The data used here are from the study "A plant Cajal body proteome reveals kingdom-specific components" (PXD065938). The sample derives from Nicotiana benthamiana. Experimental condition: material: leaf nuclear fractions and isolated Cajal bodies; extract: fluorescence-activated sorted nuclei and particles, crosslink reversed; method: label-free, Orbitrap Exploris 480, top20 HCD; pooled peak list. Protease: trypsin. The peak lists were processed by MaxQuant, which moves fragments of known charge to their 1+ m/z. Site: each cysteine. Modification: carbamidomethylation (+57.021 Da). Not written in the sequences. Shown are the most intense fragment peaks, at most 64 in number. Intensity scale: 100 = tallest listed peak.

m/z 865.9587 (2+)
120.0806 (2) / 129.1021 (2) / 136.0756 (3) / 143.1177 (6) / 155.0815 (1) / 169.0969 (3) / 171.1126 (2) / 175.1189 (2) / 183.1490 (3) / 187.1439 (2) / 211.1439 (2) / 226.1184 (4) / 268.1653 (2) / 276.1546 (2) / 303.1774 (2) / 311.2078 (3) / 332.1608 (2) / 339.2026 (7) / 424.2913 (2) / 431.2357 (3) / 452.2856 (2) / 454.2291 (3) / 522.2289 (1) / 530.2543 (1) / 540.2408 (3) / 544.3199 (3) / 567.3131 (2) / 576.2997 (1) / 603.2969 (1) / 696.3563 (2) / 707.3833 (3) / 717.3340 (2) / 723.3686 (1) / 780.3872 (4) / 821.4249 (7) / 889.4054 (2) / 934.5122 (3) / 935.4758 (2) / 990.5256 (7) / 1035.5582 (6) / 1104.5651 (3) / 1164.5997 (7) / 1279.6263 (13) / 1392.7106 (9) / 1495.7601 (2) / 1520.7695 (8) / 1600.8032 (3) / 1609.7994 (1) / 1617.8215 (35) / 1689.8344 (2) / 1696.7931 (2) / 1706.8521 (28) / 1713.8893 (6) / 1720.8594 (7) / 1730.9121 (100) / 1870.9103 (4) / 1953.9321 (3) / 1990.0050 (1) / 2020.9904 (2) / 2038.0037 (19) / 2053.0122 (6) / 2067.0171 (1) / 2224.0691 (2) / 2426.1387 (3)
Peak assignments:
- 1730.91: precursor
- 1617.82: y14
- 1279.63: y10
- 1392.71: y11
- 1520.77: y13
- 1164.60: y9
- 821.42: y6
- 339.20: b4
- 1035.56: y8
- 226.12: int PGA
- 311.21: a4
- 431.24: y3
- 934.51: y7
- 707.38: y5
- 1600.80: y14-NH3
- 183.15: a2
- 454.23: int PGALD
- 544.32: y4
- 136.08: immonium Y
- 452.29: b5
- 175.12: y1
- 567.31: b6
- 211.14: b2
- 268.17: b3
- 424.29: a5
- 696.36: b7
- 303.18: y2
- 723.37: y12-H2O^2
Putative IDs:
1. LPGALDETLNYLQQR: 99%
Elemental formula: C76H123N21O25
Calculated mass: 1729.8999 Da
Share of listed intensity explained: 63%
Backbone bonds with an ion: 14 of 14
Observed mass: 1729.903 Da
Residues the ladder does not order: none